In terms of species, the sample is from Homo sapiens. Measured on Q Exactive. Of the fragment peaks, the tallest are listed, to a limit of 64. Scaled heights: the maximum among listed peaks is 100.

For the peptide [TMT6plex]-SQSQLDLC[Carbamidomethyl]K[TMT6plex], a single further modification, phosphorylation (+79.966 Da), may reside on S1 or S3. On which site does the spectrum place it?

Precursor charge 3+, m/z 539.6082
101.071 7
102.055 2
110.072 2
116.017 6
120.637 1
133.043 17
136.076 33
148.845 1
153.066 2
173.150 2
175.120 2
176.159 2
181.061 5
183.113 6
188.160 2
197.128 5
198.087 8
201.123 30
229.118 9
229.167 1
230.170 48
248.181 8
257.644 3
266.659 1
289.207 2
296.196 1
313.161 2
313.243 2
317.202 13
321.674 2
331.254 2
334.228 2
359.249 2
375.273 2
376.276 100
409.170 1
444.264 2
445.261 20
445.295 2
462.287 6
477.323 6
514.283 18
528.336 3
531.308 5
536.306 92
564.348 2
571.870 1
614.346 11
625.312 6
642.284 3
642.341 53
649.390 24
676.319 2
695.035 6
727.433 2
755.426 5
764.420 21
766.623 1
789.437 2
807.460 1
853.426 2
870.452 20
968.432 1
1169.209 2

Position of the modification: S3. Written out: [TMT6plex]-SQS[Phospho]QLDLC[Carbamidomethyl]K[TMT6plex]. Evidence: b1 at 317.202 and b2 at 445.261. Fits S3. Does not fit S1.

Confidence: 99%
Fragment annotation: 101.071 (immonium Q); 133.043 (immonium C(cam)); 201.123 (internal LD-CO); 229.118 (internal LD); 230.170 (whole tag); 289.207 (a1); 317.202 (b1); 359.249 (y1-NH3); 376.276 (y1); 445.261 (b2); 514.283 (b3-H3PO4); 536.306 (y2); 642.341 (b4-H3PO4); 649.390 (y3); 755.426 (b5-H3PO4); 764.420 (y4); 870.452 (b6-H3PO4); 968.432 (b6)